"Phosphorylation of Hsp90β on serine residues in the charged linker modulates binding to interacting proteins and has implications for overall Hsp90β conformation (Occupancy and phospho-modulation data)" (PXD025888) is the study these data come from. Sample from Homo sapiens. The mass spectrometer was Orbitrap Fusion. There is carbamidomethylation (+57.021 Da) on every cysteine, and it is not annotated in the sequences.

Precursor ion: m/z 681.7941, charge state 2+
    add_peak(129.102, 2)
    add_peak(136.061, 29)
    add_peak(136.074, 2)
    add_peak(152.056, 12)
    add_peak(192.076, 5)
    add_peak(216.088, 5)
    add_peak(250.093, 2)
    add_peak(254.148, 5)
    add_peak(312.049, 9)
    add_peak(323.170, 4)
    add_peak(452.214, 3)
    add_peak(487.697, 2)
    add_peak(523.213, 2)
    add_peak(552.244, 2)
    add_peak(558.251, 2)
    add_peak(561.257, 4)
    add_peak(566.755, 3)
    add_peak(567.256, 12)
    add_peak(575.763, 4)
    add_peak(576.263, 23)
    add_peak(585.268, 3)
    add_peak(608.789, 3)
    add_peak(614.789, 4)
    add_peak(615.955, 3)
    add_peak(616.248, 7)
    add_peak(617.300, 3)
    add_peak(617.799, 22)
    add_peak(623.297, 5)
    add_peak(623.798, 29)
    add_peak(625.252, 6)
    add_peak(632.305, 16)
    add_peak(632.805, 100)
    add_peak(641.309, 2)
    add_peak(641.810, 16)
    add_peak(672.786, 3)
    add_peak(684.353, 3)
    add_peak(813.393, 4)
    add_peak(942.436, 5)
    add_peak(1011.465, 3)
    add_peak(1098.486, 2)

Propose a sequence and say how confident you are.
1) R[Label:13C(6)15N(4)]SS[Phospho]EER[Label:13C(6)15N(4)]EAGEI [probable, 95%]
2) R[Label:13C(6)15N(4)]S[Phospho]SEER[Label:13C(6)15N(4)]EAGEI [unlikely, 5%]

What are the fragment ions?
b2	254.148
b3-H3PO4	323.170
b4-H3PO4	452.214
b7²⁺	487.697
b8²⁺	523.213
b10-H3PO4²⁺	567.256
b10²⁺	616.248
p-H3PO4²⁺	632.805
p-H2O²⁺	672.786
y6	684.353
y7	813.393
y8	942.436
y9-H3PO4	1011.465
y10-H3PO4	1098.486